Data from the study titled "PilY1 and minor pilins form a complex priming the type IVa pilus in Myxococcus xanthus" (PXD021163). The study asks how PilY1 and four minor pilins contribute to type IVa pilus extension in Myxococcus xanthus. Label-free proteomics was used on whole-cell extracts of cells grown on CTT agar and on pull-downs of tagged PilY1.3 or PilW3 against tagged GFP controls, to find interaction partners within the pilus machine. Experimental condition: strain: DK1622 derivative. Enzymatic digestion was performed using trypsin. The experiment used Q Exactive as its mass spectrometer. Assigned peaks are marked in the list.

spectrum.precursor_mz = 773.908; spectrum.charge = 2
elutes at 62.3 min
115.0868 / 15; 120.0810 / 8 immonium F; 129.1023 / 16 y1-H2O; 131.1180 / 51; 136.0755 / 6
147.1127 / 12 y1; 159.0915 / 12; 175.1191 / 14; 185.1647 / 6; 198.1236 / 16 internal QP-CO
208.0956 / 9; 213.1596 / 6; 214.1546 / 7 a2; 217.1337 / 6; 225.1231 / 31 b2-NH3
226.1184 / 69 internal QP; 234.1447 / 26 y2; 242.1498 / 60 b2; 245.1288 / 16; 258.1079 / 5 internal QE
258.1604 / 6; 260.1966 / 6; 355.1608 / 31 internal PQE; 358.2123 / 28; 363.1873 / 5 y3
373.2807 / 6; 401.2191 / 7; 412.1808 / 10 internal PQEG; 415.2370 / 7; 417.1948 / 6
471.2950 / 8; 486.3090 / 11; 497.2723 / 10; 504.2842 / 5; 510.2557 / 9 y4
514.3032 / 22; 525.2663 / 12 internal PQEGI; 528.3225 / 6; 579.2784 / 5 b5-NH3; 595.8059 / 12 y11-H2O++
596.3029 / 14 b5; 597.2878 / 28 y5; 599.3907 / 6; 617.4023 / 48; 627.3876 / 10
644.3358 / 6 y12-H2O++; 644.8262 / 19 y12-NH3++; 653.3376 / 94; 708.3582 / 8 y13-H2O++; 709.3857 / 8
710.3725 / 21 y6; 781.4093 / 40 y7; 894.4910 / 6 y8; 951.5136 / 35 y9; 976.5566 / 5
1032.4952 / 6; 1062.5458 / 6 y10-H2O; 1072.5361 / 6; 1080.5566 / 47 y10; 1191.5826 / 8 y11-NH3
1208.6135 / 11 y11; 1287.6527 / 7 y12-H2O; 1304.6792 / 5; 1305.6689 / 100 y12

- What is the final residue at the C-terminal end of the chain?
  K (lysine).

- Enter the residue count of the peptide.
  14 residues.

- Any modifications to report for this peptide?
  No.

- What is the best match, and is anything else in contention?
  1. IQPQEGIALSFESK	firm